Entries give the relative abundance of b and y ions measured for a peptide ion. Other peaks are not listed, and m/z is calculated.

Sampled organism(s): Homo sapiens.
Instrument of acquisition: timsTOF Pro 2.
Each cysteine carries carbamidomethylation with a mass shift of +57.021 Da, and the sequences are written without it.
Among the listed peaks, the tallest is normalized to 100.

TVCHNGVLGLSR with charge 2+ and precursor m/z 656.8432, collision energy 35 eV
- 432.257: I = 92 = y4
- 545.341: I = 56 = y5
- 701.430: I = 54 = y7
- 815.473: I = 100 = y8
- 952.532: I = 31 = y9
- 1112.563: I = 17 = y10

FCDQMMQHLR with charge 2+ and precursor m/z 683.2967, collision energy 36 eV
- 288.203: I = 60 = y2
- 308.106: I = 61 = b2
- 423.133: I = 69 = b3
- 425.262: I = 66 = y3
- 551.192: I = 43 = b4
- 684.361: I = 100 = y5
- 813.273: I = 34 = b6
- 815.401: I = 15 = y6
- 943.460: I = 65 = y7
- 1058.487: I = 59 = y8
- 1191.474: I = 6 = b9

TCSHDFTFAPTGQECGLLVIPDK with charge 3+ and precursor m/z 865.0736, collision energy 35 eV
- 262.140: I = 79 = y2
- 359.193: I = 63 = y3
- 472.277: I = 91 = y4
- 498.698: I = 51 = b8^2
- 571.345: I = 27 = y5
- 572.308: I = 56 = y10^2
- 582.743: I = 67 = b10^2
- 684.429: I = 40 = y6
- 748.272: I = 70 = b6
- 763.898: I = 58 = y14^2
- 790.328: I = 30 = b14^2
- 797.513: I = 15 = y7
- 799.416: I = 91 = y15^2
- 849.320: I = 34 = b7
- 854.535: I = 76 = y8
- 870.343: I = 99 = b15^2
- 923.474: I = 30 = y17^2
- 955.396: I = 43 = b17^2
- 996.388: I = 8 = b8
- 1011.938: I = 100 = b18^2
- 1014.565: I = 43 = y9
- 1054.522: I = 55 = y19^2
- 1061.472: I = 89 = b19^2
- 1067.425: I = 62 = b9
- 1118.014: I = 79 = b20^2
- 1143.608: I = 29 = y10
- 1166.568: I = 50 = y21^2
- 1265.526: I = 75 = b11
- 1526.788: I = 43 = y14

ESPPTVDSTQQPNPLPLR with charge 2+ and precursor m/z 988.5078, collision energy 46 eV
- 385.256: I = 53 = y3
- 595.393: I = 80 = y5
- 611.304: I = 84 = b6
- 709.436: I = 53 = y6
- 726.330: I = 44 = b7
- 806.488: I = 81 = y7
- 813.362: I = 43 = b8
- 914.410: I = 89 = b9
- 934.547: I = 100 = y8
- 1042.469: I = 67 = b10
- 1062.605: I = 47 = y9
- 1163.653: I = 54 = y10
- 1170.527: I = 62 = b11
- 1250.685: I = 25 = y11
- 1365.712: I = 33 = y12
- 1591.760: I = 5 = b15
- 1662.881: I = 25 = y15

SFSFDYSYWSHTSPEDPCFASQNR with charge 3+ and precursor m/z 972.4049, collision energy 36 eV
- 490.224: I = 68 = y8^2
- 504.252: I = 64 = y4
- 547.738: I = 64 = y9^2
- 575.290: I = 84 = y5
- 584.235: I = 53 = b5
- 660.786: I = 79 = y11^2
- 704.302: I = 63 = y12^2
- 722.358: I = 45 = y6
- 747.298: I = 53 = b6
- 834.330: I = 47 = b7
- 866.871: I = 30 = y15^2
- 959.910: I = 100 = y16^2
- 968.887: I = 71 = b16^2
- 979.441: I = 44 = y8
- 1084.958: I = 50 = y18^2
- 1166.490: I = 39 = y19^2
- 1183.473: I = 47 = b9
- 1297.537: I = 47 = y21^2
- 1320.564: I = 28 = y11
- 1341.053: I = 52 = y22^2
- 1595.644: I = 46 = b13

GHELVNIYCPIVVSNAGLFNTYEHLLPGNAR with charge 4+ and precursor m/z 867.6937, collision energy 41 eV
- 324.130: I = 84 = b3
- 417.220: I = 74 = y4
- 437.214: I = 33 = b4
- 463.740: I = 54 = b8^2
- 514.273: I = 38 = y5
- 536.283: I = 70 = b5
- 585.307: I = 76 = y10^2
- 627.357: I = 37 = y6
- 650.326: I = 50 = b6
- 740.441: I = 100 = y7
- 763.410: I = 31 = b7
- 851.439: I = 98 = y15^2
- 877.500: I = 35 = y8
- 886.958: I = 68 = y16^2
- 912.459: I = 58 = b17^2
- 926.473: I = 63 = b8
- 943.979: I = 47 = y17^2
- 1037.029: I = 51 = y19^2
- 1086.504: I = 43 = b9
- 1183.556: I = 14 = b10
- 1191.632: I = 38 = y22^2
- 1270.654: I = 41 = y11
- 1271.647: I = 49 = y23^2
- 1296.134: I = 19 = b23^2

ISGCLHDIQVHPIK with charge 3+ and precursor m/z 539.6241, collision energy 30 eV
- 357.250: I = 100 = y3
- 494.309: I = 44 = y4
- 512.748: I = 38 = b9^2
- 531.260: I = 4 = b5
- 543.806: I = 47 = y9^2
- 630.811: I = 66 = b11^2
- 679.338: I = 16 = b12^2
- 708.874: I = 42 = y12^2
- 721.436: I = 52 = y6
- 752.390: I = 77 = y13^2
- 783.345: I = 49 = b7
- 834.520: I = 48 = y7
- 949.547: I = 29 = y8
- 1086.605: I = 41 = y9

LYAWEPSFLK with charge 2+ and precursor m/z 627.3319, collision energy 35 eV
- 407.265: I = 72 = y3
- 494.297: I = 56 = y4
- 591.350: I = 100 = y5
- 663.314: I = 69 = b5
- 720.393: I = 69 = y6
- 906.472: I = 73 = y7
- 977.509: I = 97 = y8

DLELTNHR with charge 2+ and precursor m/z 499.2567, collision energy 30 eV
- 312.178: I = 16 = y2
- 358.161: I = 75 = b3
- 426.221: I = 34 = y3
- 527.268: I = 67 = y4
- 640.353: I = 94 = y5
- 769.395: I = 100 = y6
- 823.394: I = 45 = b7

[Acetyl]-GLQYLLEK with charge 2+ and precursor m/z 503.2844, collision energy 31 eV
- 341.182: I = 66 = b3
- 389.239: I = 69 = y3
- 504.245: I = 65 = b4
- 617.329: I = 67 = b5
- 665.387: I = 100 = y5
- 730.413: I = 62 = b6
- 859.456: I = 31 = b7

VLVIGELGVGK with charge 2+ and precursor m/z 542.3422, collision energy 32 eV
- 213.160: I = 32 = b2
- 303.203: I = 24 = y3
- 312.228: I = 23 = b3
- 360.224: I = 38 = y4
- 425.312: I = 21 = b4
- 473.308: I = 43 = y5
- 602.351: I = 37 = y6
- 659.372: I = 61 = y7
- 772.456: I = 100 = y8
- 871.525: I = 55 = y9
- 984.609: I = 14 = y10